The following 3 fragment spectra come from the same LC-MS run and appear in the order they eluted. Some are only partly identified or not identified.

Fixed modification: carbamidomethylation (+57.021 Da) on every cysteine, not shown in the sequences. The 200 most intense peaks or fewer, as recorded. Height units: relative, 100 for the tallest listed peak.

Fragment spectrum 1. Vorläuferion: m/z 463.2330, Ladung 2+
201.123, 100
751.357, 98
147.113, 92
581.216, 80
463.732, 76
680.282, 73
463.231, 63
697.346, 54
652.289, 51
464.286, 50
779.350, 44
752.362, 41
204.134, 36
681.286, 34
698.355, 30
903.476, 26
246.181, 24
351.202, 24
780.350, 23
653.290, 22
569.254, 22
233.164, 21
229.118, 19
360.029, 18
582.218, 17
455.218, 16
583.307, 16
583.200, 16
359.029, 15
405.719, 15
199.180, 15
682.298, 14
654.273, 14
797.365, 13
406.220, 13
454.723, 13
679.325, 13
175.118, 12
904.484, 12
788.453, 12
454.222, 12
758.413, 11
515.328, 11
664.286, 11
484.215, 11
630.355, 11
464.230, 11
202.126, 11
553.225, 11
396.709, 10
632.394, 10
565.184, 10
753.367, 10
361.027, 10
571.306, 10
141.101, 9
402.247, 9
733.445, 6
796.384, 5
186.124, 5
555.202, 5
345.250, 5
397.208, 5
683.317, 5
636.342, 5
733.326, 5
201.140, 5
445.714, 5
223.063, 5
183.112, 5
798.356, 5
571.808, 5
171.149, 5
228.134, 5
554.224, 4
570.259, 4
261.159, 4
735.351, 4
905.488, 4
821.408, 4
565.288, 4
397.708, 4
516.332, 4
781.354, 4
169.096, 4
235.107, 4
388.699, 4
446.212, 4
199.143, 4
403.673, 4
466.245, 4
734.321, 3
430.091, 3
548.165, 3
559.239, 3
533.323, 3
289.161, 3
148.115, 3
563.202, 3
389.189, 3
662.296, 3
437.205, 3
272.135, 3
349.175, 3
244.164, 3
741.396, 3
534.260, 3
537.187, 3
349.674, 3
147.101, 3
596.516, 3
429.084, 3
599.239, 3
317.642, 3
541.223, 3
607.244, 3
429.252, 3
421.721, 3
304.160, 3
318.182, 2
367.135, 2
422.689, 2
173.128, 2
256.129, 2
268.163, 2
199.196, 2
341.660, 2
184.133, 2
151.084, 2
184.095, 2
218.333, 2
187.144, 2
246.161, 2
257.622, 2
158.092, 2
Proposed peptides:
1. DLNSEVVK with a sodium ion in place of a proton (+21.982 Da) (unlocalised) - good, 90%
Peak assignments: 147.113 is y1 | 246.181 is y2 | 345.250 is y3 | 583.307 is y5 | 697.346 is y6 | 349.175 is y6²⁺ | 405.719 is y7²⁺ | 229.118 is b2 | 581.216 is b5 | 680.282 is b6 | 779.350 is b7 | 565.288 is y5-H2O | 396.709 is y7-H2O²⁺ | 563.202 is b5-H2O | 201.123 is a2 | 553.225 is a5 | 652.289 is a6 | 751.357 is a7 | 454.222 is precursor-H2O²⁺ | 454.723 is precursor-NH3²⁺ | 463.231 is precursor²⁺ | 171.149 is int(VV-CO) | 199.143 is int(VV) | 228.134 is int(LN) | 148.115 is y1 isotope | 202.126 is a2 isotope | 397.208 is y7-H2O²⁺ isotope | 397.708 is y7-H2O²⁺ 2nd isotope | 406.220 is y7²⁺ isotope | 554.224 is a5 isotope | 582.218 is b5 isotope | 653.290 is a6 isotope | 681.286 is b6 isotope | 698.355 is y6 isotope | 752.362 is a7 isotope | 753.367 is a7 2nd isotope | 780.350 is b7 isotope | 781.354 is b7 2nd isotope

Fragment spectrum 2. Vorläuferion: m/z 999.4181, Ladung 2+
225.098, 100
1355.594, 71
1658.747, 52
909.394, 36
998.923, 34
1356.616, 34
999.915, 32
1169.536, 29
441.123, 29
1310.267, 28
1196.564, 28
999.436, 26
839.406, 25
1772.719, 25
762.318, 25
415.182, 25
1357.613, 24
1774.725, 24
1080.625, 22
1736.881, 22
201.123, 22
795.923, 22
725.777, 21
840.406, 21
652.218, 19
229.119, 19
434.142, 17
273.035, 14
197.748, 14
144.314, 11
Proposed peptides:
1. SHDGNMGESGSVAWMFER with an M+1 precursor - tentative, 60%
2. another sequence or form - tentative, 40%
Peak assignments: 1169.536 is y10 | 1355.594 is y12 | 1772.719 is y16 | 225.098 is b2 | 998.923 is precursor²⁺

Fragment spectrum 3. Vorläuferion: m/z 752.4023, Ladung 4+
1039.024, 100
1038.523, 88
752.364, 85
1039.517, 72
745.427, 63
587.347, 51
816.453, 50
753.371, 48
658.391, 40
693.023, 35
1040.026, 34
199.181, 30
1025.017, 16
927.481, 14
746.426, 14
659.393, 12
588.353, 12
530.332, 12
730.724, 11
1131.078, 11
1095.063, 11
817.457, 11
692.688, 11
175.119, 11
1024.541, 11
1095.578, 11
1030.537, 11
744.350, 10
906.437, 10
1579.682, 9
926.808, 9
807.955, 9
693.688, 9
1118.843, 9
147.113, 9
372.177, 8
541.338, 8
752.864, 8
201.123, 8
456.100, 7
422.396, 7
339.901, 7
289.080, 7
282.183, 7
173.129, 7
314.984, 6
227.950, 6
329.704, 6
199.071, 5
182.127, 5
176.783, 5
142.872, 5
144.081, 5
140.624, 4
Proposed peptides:
1. ILELEREVEHLRGENEELASAGEIIR with an M+2 precursor - good, 90%
Peak assignments: 175.119 is y1 | 530.332 is y4 | 587.347 is y5 | 658.391 is y6 | 329.704 is y6²⁺ | 745.427 is y7 | 816.453 is y8 | 926.808 is y24³⁺ | 1038.523 is b17²⁺ | 692.688 is b17³⁺ | 1095.063 is b18²⁺ | 199.181 is a2 | 372.177 is int(ELE) | 588.353 is y5 isotope | 659.393 is y6 isotope | 693.023 is b17³⁺ isotope | 746.426 is y7 isotope | 817.457 is y8 isotope | 1039.024 is b17²⁺ isotope | 1039.517 is b17²⁺ 2nd isotope | 1040.026 is b17²⁺ 3rd isotope

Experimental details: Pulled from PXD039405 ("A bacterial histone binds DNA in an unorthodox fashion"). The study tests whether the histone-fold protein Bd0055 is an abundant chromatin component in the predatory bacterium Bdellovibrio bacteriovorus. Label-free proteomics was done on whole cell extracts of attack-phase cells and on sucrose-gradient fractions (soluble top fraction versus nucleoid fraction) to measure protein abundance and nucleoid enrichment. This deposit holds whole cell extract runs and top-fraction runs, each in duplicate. Sample conditions: organism: Bdellovibrio bacteriovorus; material: cells; extract: whole cell extract; method: Q Exactive, HCD, 120 min gradient. For digestion, trypsin was used. The data were collected using HCD fragmentation.